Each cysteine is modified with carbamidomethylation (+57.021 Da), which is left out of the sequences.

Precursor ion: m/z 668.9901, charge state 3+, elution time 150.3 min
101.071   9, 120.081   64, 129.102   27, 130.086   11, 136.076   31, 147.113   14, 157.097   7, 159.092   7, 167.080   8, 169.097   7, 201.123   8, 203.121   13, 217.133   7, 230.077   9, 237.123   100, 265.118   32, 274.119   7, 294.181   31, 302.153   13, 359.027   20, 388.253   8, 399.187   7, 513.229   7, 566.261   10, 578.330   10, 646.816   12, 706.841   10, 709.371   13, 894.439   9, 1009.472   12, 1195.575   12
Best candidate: TYMGIFPSVDNAMNAVFK - secure
Modifications: none
Intensity explained: 79%
Cleavages seen: 10 of 17
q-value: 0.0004
Stretches of unproven order: T1-Y2, M3-I5, S8-V9, N11-A12, N14-V16
Ions assigned: 237.123 a2 | 120.081 immonium F | 265.118 b2 | 294.181 y2 | 136.076 immonium Y | 129.102 y1-H2O | 147.113 y1 | 709.371 y6 | 302.153 internal MGI | 1195.575 y11 | 646.816 y12²⁺ | 1009.472 y9 | 130.086 y1-NH3 | 578.330 y5 | 566.261 b5 | 230.077 internal DN | 894.439 y8 | 513.229 internal PSVDN | 399.187 internal PSVD

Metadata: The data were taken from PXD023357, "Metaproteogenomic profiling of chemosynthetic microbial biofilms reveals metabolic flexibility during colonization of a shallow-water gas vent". Experimental condition: organism: microbial mat metagenome (Epsilon- and Gammaproteobacteria); material: filamentous microbial biofilm; setting: shallow-water marine gas vent, about 3 m depth; extract: total protein, Laemmli buffer and urea, in-gel trypsin digest; method: label-free nanoLC-MS/MS, C18, Q Exactive HF, data-dependent acquisition. Protease for the digest: trypsin.